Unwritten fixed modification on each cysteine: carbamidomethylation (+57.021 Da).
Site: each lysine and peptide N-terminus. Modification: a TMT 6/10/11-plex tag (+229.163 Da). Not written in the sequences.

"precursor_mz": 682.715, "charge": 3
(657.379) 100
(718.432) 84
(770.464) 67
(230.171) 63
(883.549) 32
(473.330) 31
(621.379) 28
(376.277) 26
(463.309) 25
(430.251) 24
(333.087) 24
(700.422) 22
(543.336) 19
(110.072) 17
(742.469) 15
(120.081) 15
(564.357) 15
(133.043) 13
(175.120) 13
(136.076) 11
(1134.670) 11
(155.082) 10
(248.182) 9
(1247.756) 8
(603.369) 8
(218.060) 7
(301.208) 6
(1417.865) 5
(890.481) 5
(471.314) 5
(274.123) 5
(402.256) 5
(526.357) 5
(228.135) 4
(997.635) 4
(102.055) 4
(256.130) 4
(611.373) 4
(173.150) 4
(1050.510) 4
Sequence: AEINILLCGDPGTSK
Conf.: 99%
Explained intensity: 81% | Bonds covered: 13 of 14 | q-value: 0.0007 | Taxon: Homo sapiens
Peak labels: 376.28 y1; 463.31 y2; 564.36 y3; 621.38 y4; 718.43 y5; 890.48 y7; 1050.51 y8; 301.21 b1; 430.25 b2; 543.34 b3; 657.38 b4; 770.46 b5; 883.55 b6; 603.37 y4-H2O; 700.42 y5-H2O; 402.26 a2; 742.47 a5; 155.08 internal-PG; 218.06 internal-CG; 228.14 internal-IN; 256.13 internal-PGT; 274.12 internal-LC; 333.09 internal-CGD; 102.06 Imm-E; 133.04 Imm-C(cam); 230.17 cleaved tag

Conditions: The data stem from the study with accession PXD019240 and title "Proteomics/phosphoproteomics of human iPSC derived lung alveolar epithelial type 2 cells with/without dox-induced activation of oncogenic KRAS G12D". The sample analysed here came from Homo sapiens. Experimental condition: strain: iPSC line with NKX2-1 GFP and SFTPC tdTomato reporters; material: iPSC-derived alveolar epithelial type 2 cells; genotype: doxycycline-inducible KRAS G12D in AAVS1; extract: whole proteome; tmt mix: doxycycline vs vehicle. Digestion of the proteins employed trypsin. MS instrument: Q Exactive HF-X. The peak lists were processed by MaxQuant, which moves fragments of known charge to their 1+ m/z.